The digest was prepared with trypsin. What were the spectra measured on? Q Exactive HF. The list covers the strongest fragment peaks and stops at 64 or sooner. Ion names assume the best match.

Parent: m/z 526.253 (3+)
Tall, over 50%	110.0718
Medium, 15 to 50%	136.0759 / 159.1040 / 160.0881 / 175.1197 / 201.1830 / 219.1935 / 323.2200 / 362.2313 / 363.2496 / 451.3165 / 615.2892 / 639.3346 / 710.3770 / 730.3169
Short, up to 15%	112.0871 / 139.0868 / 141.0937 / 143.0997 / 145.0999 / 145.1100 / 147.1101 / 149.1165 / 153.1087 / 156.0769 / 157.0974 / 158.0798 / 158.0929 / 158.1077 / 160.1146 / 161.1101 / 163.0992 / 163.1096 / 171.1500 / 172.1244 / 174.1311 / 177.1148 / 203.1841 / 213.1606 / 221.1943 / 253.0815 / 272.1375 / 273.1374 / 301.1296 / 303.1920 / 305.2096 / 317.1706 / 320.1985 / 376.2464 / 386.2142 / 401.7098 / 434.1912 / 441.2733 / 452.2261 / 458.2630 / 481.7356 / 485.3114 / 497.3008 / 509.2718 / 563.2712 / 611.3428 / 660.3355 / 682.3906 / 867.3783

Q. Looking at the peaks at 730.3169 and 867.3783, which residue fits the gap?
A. The match is histidine (H): gap 137.0614, residue mass 137.0589.

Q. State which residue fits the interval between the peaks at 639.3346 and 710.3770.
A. Gap of 71.0424 observed, consistent with residue mass 71.0371 for alanine (A).

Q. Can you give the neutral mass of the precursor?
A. Neutral mass = 3 × (m/z − 1.00728) = 1575.737 Da.

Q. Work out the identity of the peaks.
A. 175.1197 = y1+ +R, 452.2261 = y3+ +YN, 615.2892 = y4+ +Y, 730.3169 = y5+ +D, 867.3783 = y6+ +H, 434.1912 = y6++, 362.2313 = b1+ +[iTRAQ8plex]-G, 639.3346 = b3+ +YN, 710.3770 = b4+ +A, 481.7356 = b6++ +HD, 563.2712 = b7++ +Y, 158.0929 = y1-NH3+, 272.1375 = y2-NH3+, 497.3008 = a2+, 611.3428 = a3+, 110.0718 = Imm-H, 112.0871 = Imm-R-NH3, 136.0759 = Imm-Y

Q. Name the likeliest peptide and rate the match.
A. [iTRAQ8plex]-GYNAHDYYNR
Probability: 99%

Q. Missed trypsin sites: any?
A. No missed sites.

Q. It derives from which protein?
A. Alpha-1,4 glucan phosphorylase (GP, A0A4Y5R007), residues 726 to 735; number of other genes with the same peptide: 1.

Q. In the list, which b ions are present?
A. b1, b3, b4, b6 and b7.

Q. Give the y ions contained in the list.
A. y1, y3, y4, y5 and y6.